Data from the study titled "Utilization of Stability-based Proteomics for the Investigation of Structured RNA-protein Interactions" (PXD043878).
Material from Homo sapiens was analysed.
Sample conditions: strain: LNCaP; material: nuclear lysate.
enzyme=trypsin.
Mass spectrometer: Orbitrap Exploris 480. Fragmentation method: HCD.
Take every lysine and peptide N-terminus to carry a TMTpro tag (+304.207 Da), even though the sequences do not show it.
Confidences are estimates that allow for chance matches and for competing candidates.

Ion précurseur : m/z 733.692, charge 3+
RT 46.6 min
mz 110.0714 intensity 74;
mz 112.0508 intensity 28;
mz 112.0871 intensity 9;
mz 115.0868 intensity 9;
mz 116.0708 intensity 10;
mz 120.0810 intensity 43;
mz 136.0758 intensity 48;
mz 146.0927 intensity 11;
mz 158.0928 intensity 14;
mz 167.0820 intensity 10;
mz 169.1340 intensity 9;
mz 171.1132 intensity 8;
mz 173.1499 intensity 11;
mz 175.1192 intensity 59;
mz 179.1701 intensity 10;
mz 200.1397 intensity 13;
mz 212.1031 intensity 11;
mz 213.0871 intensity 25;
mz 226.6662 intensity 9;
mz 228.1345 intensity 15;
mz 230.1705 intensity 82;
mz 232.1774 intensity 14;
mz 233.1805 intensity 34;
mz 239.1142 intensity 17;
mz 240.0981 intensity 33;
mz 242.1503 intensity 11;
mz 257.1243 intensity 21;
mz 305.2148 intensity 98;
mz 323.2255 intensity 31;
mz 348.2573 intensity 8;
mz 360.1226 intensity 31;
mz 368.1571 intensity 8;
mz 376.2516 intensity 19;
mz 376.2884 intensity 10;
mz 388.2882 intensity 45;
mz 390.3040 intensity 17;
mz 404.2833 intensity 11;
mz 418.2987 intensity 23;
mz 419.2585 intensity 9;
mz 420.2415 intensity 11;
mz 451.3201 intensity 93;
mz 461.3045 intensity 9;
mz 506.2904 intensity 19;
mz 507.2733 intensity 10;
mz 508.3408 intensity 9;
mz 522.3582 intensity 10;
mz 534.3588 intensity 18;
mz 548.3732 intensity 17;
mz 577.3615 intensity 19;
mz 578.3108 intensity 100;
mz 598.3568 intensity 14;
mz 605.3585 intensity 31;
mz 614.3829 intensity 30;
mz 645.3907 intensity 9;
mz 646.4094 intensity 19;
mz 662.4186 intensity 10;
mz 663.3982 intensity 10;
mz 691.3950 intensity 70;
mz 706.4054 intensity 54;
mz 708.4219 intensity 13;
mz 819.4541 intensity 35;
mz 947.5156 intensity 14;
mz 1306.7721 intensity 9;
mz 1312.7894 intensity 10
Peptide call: NSVTPDM(+15.99)MEEMYK [uncertain, 40%]; else NSVTPDMM(+15.99)EEMYK [outside chance, 35%]; else NSVTPDMMEEM(+15.99)YK [outside chance, 25%]
Positional isomers that this scan does not fully resolve.
Protein match: Large ribosomal subunit protein uL18 (RPL5, P46777); Protein positions: 229-241; Protein's organism: Homo sapiens
Explained peaks, taking the likeliest candidate:
- immonium Y, 136.0758
- cleaved tag, 305.2148
- b1, 419.2585
- y1, 451.3201
- b2, 506.2904
- a3, 577.3615
- b3, 605.3585
- y2, 614.3829
- b4, 706.4054